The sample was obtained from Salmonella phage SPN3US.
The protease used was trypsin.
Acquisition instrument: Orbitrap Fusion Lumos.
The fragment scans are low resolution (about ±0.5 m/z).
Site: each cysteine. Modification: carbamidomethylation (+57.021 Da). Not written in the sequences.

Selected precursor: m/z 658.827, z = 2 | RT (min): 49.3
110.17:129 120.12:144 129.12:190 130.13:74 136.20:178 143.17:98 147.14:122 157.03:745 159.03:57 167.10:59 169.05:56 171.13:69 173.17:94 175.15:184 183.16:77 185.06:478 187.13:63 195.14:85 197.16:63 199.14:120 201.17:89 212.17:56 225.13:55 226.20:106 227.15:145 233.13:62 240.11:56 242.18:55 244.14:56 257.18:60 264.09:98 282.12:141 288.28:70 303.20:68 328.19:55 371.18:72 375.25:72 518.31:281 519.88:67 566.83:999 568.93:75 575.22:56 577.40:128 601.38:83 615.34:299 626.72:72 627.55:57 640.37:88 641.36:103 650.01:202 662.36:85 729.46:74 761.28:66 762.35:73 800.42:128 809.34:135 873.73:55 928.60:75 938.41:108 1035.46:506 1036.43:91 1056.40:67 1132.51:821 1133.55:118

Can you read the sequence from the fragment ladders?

The precursor at m/z 658.827, charge 2+, has a neutral mass of 1315.639 Da.

y series (read from the C-terminus; start 19.018, water plus a proton):
y1 175.15: +156.13 = R
y2 288.28: +113.13 = L/I
y3 375.25: +86.97 = S
y5 575.22: +199.97 = possibly A + E, or L/I + S, or T + V (order not shown)
y6 662.36: +87.14 = S
y7 809.34: +146.98 = F
y8 938.41: +129.07 = E
y9 1035.46: +97.05 = P
y10 1132.51: +97.05 = P
Interval from the last y ion to the full peptide (MH+): 184.14 = possibly A + L/I, or P + S (order not shown)

Start at 1.007 (a proton) and follow the b series from the N-terminus:
b2 185.06: +184.05 = possibly A + L/I, or P + S (order not shown)
b3 282.12: +97.06 = P

What the steps support is [gap 184.05]PPEFS[gap 199.97]SLR; they leave the rest open. Each L may be isoleucine.

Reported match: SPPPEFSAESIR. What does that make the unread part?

Gap 184.05 -> SP (184.085)
Gap 199.97 -> AE (200.080)
Total: 1315.641 Da calculated, 1315.639 Da from the precursor.

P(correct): 99%
Peak assignments:
  566.83 y10(2+)
  1132.51 y10
  157.03 a2
  1035.46 y9
  185.06 b2
  615.34 y11(2+)
  518.31 y9(2+)
  650.01 p-H2O(2+)
  175.15 y1
  120.12 imm. F
  282.12 b3
  809.34 y7
  1133.55 y10 M+1
  938.41 y8
  264.09 b3-H2O
  1036.43 y9 M+1
  662.36 y6
  375.25 y3
  288.28 y2
  167.10 b2-H2O
  575.22 y5